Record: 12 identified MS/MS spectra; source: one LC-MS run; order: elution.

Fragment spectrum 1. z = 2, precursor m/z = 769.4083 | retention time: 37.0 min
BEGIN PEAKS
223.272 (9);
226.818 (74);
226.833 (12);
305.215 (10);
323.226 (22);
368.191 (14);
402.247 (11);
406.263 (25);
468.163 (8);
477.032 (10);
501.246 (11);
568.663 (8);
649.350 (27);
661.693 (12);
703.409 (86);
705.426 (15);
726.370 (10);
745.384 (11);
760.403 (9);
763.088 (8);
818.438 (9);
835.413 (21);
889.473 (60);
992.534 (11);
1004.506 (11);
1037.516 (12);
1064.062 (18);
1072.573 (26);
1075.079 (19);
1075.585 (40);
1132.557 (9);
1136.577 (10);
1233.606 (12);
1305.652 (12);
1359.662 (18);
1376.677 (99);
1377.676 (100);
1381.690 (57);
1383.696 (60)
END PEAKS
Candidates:
* [TMTpro]-TQDADTTVQVR (prob. 99%)
Modifications: a TMTpro tag on the N-terminus
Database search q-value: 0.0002
From protein: Cell wall surface anchor family protein (Bd2133, Q6ML84)
Residues whose order the peaks leave open: Q9-R11
Fragment matches: {"y3": 402.247, "y6": 703.409, "y7": 818.438, "y8": 889.473, "y9": 1004.506, "y10": 1132.557, "b1": 406.263, "b3": 649.350, "b5": 835.413, "b7": 1037.516, "b8": 1136.577, "precursor-H2O²⁺": 760.403, "whole tag": 305.215}

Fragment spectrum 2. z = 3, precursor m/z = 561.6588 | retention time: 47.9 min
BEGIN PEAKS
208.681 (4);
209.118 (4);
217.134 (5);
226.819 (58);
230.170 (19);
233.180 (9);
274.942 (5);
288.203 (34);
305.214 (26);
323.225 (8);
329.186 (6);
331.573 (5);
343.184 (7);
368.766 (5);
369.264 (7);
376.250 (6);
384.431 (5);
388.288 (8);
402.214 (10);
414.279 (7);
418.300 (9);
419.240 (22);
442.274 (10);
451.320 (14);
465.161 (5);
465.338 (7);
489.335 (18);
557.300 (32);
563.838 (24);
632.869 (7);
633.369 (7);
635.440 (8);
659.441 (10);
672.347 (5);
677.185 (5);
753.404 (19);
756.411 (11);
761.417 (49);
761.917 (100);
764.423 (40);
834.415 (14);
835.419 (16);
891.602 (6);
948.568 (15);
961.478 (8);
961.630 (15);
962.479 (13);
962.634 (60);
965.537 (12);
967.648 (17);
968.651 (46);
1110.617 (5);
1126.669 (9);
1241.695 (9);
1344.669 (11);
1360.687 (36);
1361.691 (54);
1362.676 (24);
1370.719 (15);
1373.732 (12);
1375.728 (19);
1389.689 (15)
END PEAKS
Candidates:
* [TMTpro]-HDQFK[TMTpro]PFR (prob. 90%)
Modifications: a TMTpro tag on the N-terminus and a TMTpro tag on K5
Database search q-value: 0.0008
From protein: Putative membrane protein (Bd0152, Q6MRD6)
Residues whose order the peaks leave open: F4-K5, P6-R8
Fragment matches: {"y3": 419.240, "y6": 1126.669, "y6²⁺": 563.838, "y7": 1241.695, "b1": 442.274, "b2": 557.300, "b3²⁺": 343.184, "b5²⁺": 632.869, "y3-NH3": 402.214, "a1": 414.279, "whole tag": 305.214, "b5²⁺ M+1": 633.369}

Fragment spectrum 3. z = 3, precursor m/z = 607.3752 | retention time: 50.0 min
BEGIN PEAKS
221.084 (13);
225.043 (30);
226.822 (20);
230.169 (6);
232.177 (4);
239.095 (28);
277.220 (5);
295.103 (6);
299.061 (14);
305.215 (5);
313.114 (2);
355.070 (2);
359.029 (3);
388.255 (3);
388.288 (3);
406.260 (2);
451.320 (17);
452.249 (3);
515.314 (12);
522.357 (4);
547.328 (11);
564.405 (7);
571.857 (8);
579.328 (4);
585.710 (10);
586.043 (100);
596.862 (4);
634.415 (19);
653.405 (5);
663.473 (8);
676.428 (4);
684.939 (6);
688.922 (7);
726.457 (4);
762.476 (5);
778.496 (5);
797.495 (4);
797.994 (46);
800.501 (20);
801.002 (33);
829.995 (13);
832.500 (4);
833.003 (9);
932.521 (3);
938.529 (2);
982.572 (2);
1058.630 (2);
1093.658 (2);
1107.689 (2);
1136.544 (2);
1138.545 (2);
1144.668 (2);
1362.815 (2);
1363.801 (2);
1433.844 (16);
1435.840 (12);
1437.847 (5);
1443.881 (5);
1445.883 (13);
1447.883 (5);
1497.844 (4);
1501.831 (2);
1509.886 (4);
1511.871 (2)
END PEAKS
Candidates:
* [TMTpro]-M[Oxidation]TGK[TMTpro]DVLK[TMTpro] (prob. 90%)
Modifications: a TMTpro tag on the N-terminus, oxidation on M1, a TMTpro tag on K4 and a TMTpro tag on K8
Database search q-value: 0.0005
From protein: Glutamine synthetase (glnA, Q6MR33)
Residues whose order the peaks leave open: G3-K4
Fragment matches: {"y1": 451.320, "y2": 564.405, "y3": 663.473, "y4": 778.496, "y6²⁺": 634.415, "y7²⁺": 684.939, "b1": 452.249, "b5²⁺": 579.328, "y7-NH3²⁺": 676.428, "precursor-CH4SO³⁺": 586.043, "whole tag": 305.215}

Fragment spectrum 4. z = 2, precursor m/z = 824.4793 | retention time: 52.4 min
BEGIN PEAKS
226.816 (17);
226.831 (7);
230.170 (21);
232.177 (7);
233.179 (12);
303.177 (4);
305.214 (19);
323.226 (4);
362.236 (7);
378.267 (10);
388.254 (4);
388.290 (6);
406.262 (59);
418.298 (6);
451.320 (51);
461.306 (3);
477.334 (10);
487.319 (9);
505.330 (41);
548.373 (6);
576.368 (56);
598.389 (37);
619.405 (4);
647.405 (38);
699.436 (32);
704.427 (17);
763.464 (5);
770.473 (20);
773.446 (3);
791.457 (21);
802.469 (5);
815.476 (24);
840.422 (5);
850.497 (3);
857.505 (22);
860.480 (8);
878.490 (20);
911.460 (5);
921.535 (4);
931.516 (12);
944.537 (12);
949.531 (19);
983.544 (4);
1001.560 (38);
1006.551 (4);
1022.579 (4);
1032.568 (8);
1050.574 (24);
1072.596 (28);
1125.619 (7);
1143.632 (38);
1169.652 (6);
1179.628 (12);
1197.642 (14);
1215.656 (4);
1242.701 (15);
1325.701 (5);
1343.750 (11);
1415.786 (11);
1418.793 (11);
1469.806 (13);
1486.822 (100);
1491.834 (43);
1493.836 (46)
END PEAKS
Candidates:
* [TMTpro]-TVAAGSSATFK[TMTpro] (prob. 99%)
Modifications: a TMTpro tag on the N-terminus and a TMTpro tag on K11
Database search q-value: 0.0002
From protein: Molybdopterin oxidoreductase, iron-sulfur binding subunit (hmoA, Q6MML9)
Residues whose order the peaks leave open: none
Fragment matches: {"y1": 451.320, "y2": 598.389, "y3": 699.436, "y4": 770.473, "y5": 857.505, "y6": 944.537, "y7": 1001.560, "y8": 1072.596, "y9": 1143.632, "y10": 1242.701, "b1": 406.262, "b2": 505.330, "b3": 576.368, "b4": 647.405, "b5": 704.427, "b6": 791.457, "b7": 878.490, "b8": 949.531, "b9": 1050.574, "b10": 1197.642, "y7-H2O": 983.544, "y9-H2O": 1125.619, "b2-H2O": 487.319, "b6-H2O": 773.446, "b7-H2O": 860.480, "b8-H2O": 931.516, "b9-H2O": 1032.568, "b10-H2O": 1179.628, "a1": 378.267, "a2": 477.334, "a3": 548.373, "a4": 619.405, "a6": 763.464, "a7": 850.497, "a8": 921.535, "a9": 1022.579, "a10": 1169.652, "precursor-H2O²⁺": 815.476, "whole tag": 305.214}

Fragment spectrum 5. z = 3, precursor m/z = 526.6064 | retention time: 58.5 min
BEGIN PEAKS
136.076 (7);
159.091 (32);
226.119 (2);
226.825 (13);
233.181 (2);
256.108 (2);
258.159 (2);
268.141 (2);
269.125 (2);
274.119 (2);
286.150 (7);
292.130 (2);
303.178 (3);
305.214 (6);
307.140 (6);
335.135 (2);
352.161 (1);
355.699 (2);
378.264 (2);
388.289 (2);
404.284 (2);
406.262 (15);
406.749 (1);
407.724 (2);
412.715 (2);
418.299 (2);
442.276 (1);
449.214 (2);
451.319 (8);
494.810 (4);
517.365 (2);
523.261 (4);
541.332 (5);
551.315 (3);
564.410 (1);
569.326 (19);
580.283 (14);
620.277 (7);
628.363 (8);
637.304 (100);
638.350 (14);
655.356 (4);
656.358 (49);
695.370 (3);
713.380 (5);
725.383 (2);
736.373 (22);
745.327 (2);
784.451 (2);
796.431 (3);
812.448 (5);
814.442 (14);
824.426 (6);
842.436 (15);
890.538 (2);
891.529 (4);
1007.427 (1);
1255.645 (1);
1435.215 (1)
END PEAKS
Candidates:
* [TMTpro]-TYSWVGGGYQR (prob. 99%)
Modifications: a TMTpro tag on the N-terminus
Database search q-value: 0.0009
From protein: Porin (Bd0574, Q6MQA4)
Residues whose order the peaks leave open: G8-Y9, Q10-R11
Fragment matches: {"y2": 303.178, "y4": 523.261, "y5": 580.283, "y6": 637.304, "y7": 736.373, "b1": 406.262, "b2": 569.326, "b3": 656.358, "b4": 842.436, "y2-NH3": 286.150, "y3-NH3": 449.214, "y6-NH3": 620.277, "b2-H2O": 551.315, "b3-H2O": 638.350, "b4-H2O": 824.426, "a1": 378.264, "a2": 541.332, "a3": 628.363, "a4": 814.442, "int(SW-H2O)": 256.108, "int(SW)": 274.119, "int(YQ)": 292.130, "int(GGGY)": 335.135, "Y immonium": 136.076, "W immonium": 159.091, "whole tag": 305.214}

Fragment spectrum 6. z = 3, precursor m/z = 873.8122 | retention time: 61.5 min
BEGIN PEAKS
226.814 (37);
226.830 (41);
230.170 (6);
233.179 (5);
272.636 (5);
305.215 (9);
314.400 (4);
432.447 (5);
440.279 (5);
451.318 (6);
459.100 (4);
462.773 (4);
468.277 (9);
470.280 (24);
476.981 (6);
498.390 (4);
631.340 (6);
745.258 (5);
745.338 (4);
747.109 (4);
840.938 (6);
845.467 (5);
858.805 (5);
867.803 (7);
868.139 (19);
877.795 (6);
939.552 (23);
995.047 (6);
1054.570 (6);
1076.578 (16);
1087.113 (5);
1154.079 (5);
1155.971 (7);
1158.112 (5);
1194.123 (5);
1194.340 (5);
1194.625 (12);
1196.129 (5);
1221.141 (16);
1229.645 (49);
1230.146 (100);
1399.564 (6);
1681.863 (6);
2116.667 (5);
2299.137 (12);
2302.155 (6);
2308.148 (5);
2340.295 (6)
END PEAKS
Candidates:
* [TMTpro]-YYLEEMK[TMTpro]DTGSSK[TMTpro]R (prob. 90%)
Modifications: a TMTpro tag on the N-terminus, a TMTpro tag on K7 and a TMTpro tag on K13
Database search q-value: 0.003
From protein: Prepilin-type N-terminal cleavage/methylation domain-containing protein (Bd2210, Q6ML13)
Residues whose order the peaks leave open: L3-K7, T9-R14
Fragment matches: {"y6": 939.552, "y6²⁺": 470.280, "y7": 1054.570, "y12²⁺": 995.047, "y13²⁺": 1076.578, "b1": 468.277, "b2": 631.340, "b8²⁺": 840.938, "a1": 440.279, "precursor-H2O³⁺": 867.803, "precursor-NH3³⁺": 868.139, "whole tag": 305.215}

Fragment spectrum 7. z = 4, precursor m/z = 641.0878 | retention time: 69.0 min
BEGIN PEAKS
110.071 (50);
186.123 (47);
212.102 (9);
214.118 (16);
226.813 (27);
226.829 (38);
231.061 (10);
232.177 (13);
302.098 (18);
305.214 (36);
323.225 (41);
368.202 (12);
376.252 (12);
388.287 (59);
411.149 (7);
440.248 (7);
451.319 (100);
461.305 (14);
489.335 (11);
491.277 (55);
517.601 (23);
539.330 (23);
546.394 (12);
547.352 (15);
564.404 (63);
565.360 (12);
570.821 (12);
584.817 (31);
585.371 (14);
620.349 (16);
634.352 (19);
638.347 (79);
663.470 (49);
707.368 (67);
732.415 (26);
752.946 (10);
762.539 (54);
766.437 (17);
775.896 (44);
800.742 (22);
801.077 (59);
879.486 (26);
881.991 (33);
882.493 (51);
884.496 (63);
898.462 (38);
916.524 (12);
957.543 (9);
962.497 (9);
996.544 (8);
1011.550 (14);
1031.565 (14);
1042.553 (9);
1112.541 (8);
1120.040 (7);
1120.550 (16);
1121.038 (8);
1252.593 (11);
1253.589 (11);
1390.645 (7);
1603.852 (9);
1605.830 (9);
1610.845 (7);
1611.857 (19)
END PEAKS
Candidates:
* [TMTpro]-ADFPYLHGFTK[TMTpro]EEQDR (prob. 90%)
Modifications: a TMTpro tag on the N-terminus and a TMTpro tag on K11
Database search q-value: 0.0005
From protein: Methyltransferase (Bd1029, Q6MP37)
Residues whose order the peaks leave open: P4-Y5, G8-R16
Fragment matches: {"y9²⁺": 707.368, "y10²⁺": 775.896, "y10³⁺": 517.601, "y13²⁺": 962.497, "b1": 376.252, "b2": 491.277, "b3": 638.347, "b5": 898.462, "b6": 1011.550, "H immonium": 110.071, "whole tag": 305.214}

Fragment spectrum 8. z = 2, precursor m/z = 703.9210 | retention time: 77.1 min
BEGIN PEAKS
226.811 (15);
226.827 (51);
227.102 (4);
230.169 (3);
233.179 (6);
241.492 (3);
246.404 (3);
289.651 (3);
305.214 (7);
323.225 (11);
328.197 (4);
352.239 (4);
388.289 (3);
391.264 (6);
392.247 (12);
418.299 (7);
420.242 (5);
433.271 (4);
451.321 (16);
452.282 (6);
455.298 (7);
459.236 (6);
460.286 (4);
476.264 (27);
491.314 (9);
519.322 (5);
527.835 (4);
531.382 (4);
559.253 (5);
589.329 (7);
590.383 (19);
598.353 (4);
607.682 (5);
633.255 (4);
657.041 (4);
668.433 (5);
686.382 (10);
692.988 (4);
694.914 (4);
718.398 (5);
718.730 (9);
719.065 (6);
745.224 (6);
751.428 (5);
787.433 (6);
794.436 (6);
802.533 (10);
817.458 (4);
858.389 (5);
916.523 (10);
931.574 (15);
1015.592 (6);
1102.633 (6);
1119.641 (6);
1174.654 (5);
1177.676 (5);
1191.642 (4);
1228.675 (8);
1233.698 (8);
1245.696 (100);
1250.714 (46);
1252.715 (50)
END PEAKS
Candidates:
* [TMTpro]-SVVIVEMGLR (prob. 99%)
Modifications: a TMTpro tag on the N-terminus
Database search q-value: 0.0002
From protein: Hydroxymethylglutaryl-CoA lyase (mvaB, Q6MHG9)
Residues whose order the peaks leave open: I4-V5, M7-G8, L9-R10
Fragment matches: {"y4": 476.264, "y7": 817.458, "y8": 916.523, "y9": 1015.592, "b1": 392.247, "b2": 491.314, "b3": 590.383, "b5": 802.533, "b6": 931.574, "b8": 1119.641, "y3-NH3": 328.197, "y4-NH3": 459.236, "precursor-H2O²⁺": 694.914, "whole tag": 305.214}

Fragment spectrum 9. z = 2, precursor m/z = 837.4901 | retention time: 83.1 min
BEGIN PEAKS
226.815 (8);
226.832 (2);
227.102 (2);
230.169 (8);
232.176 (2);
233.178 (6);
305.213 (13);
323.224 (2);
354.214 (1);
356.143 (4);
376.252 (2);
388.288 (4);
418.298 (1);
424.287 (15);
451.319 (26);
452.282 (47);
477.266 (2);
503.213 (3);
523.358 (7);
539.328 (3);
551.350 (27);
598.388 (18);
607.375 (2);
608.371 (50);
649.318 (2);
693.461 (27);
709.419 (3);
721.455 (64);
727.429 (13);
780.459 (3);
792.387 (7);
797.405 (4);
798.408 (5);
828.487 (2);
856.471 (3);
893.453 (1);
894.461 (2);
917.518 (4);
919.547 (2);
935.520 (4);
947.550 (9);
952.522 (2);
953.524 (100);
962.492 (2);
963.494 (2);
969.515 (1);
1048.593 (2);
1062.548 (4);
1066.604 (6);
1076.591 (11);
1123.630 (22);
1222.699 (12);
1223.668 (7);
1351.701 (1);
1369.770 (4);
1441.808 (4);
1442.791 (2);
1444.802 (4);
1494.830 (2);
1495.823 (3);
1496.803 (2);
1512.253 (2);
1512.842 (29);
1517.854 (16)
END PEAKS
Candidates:
* [TMTpro]-FVGLPEEFK[TMTpro] (prob. 99%)
Modifications: a TMTpro tag on the N-terminus and a TMTpro tag on K9
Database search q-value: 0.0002
From protein: PilZ domain-containing protein (Bd1996, Q6MLL2)
Residues whose order the peaks leave open: none
Fragment matches: {"y1": 451.319, "y2": 598.388, "y3": 727.429, "y4": 856.471, "y5": 953.524, "y5²⁺": 477.266, "y6": 1066.604, "y7": 1123.630, "y8": 1222.699, "b1": 452.282, "b2": 551.350, "b3": 608.371, "b4": 721.455, "b6": 947.550, "b7": 1076.591, "b8": 1223.668, "y3-H2O": 709.419, "y5-H2O": 935.520, "y6-H2O": 1048.593, "a1": 424.287, "a2": 523.358, "a4": 693.461, "precursor-H2O²⁺": 828.487, "int(PE)": 227.102, "int(PEE)": 356.143, "int(PEEF)": 503.213, "whole tag": 305.213}

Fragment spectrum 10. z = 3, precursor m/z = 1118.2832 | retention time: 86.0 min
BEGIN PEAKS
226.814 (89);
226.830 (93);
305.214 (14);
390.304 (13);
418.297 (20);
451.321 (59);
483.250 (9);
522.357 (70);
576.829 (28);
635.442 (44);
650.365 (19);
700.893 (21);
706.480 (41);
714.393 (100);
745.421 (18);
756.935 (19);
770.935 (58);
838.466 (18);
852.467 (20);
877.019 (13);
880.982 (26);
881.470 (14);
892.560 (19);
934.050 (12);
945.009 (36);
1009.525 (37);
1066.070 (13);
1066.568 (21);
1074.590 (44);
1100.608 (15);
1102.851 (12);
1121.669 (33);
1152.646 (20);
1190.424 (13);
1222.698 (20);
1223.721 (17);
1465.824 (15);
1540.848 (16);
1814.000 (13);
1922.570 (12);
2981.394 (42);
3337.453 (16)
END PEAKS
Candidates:
* [TMTpro]-K[TMTpro]GENDFQIYGQEITGATWALAK[TMTpro] (prob. 99%)
Modifications: a TMTpro tag on the N-terminus, a TMTpro tag on K1 and a TMTpro tag on K22
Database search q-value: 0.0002
From protein: site-specific DNA-methyltransferase (adenine-specific) (hsdM, Q6MH61)
Residues whose order the peaks leave open: K1-D5, G15-T17
Fragment matches: {"y1": 451.321, "y2": 522.357, "y3": 635.442, "y4": 706.480, "y5": 892.560, "y8": 1121.669, "b5": 1152.646, "b5²⁺": 576.829, "b6²⁺": 650.365, "b7²⁺": 714.393, "b8": 1540.848, "b8²⁺": 770.935, "b9²⁺": 852.467, "b10²⁺": 880.982, "b11²⁺": 945.009, "b12²⁺": 1009.525, "b13²⁺": 1066.070, "whole tag": 305.214, "b13²⁺ M+1": 1066.568}

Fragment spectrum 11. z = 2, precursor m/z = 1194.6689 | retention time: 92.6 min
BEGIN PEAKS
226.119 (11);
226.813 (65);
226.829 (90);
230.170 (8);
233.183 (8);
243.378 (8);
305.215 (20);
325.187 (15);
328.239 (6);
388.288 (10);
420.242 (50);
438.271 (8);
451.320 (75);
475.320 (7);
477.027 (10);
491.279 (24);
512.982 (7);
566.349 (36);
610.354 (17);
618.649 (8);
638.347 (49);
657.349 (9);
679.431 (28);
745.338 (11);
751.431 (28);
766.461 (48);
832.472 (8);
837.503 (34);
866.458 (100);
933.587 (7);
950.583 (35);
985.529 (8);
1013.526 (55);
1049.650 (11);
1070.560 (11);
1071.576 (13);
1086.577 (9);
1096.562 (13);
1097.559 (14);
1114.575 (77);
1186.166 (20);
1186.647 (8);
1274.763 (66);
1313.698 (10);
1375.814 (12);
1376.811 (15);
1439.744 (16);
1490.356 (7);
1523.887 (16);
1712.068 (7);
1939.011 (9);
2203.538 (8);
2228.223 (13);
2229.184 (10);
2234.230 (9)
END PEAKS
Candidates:
* [TMTpro]-DAFLDFTPQVLASLDK[TMTpro] (prob. 99%)
Modifications: a TMTpro tag on the N-terminus and a TMTpro tag on K16
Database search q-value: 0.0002
From protein: Flagellar assembly protein T C-terminal domain-containing protein (Bd2076, Q6MLD6)
Residues whose order the peaks leave open: P8-Q9
Fragment matches: {"y1": 451.320, "y2": 566.349, "y3": 679.431, "y4": 766.461, "y5": 837.503, "y6": 950.583, "y7": 1049.650, "y9": 1274.763, "y10": 1375.814, "b1": 420.242, "b2": 491.279, "b3": 638.347, "b4": 751.431, "b5": 866.458, "b6": 1013.526, "b7": 1114.575, "b7-H2O": 1096.562, "a3": 610.354, "a6": 985.529, "a7": 1086.577, "precursor-NH3²⁺": 1186.166, "int(PQ)": 226.119, "int(PQV)": 325.187, "int(PQVL)": 438.271, "whole tag": 305.215, "b7-H2O M+1": 1097.559, "y10 M+1": 1376.811}

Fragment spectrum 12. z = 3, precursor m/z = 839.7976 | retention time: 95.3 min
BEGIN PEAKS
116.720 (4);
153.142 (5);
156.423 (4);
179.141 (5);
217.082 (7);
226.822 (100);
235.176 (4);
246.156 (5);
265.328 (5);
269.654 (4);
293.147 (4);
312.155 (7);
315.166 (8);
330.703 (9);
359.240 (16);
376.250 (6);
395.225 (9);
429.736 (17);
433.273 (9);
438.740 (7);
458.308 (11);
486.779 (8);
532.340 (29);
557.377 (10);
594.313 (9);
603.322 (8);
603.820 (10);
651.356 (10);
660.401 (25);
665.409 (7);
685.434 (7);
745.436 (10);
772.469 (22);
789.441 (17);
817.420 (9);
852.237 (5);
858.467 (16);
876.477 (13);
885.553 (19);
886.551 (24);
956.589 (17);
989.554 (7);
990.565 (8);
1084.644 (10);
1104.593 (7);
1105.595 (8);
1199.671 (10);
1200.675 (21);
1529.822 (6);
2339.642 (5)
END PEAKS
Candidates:
* [TMTpro]-AGVQESLDTLDQAISQVVLAR (prob. 99%)
Modifications: a TMTpro tag on the N-terminus
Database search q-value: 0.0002
From protein: FgL, flagellar protein (flgL, Q6MQD2)
Residues whose order the peaks leave open: T9-L10, A20-R21
Fragment matches: {"y2": 246.156, "y3": 359.240, "y4": 458.308, "y5": 557.377, "y6": 685.434, "y7": 772.469, "y8": 885.553, "y9": 956.589, "y10": 1084.644, "y11": 1199.671, "b1": 376.250, "b2": 433.273, "b3": 532.340, "b4": 660.401, "b5": 789.441, "b6": 876.477, "b7": 989.554, "b8": 1104.593, "b6-H2O": 858.467, "int(ES)": 217.082, "int(SQV)": 315.166, "b8 M+1": 1105.595}

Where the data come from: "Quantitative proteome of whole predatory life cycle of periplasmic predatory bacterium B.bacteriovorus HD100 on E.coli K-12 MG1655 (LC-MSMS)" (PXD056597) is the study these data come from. Sample organism: Bdellovibrio bacteriovorus HD100. Recorded for this sample: strain: HD100 and K-12 MG1655; material: cell pellet; genotype: wild type; medium: Ca/HEPES buffer. Digest: trypsin. The mass spectrometer used for acquisition was Orbitrap Fusion Lumos.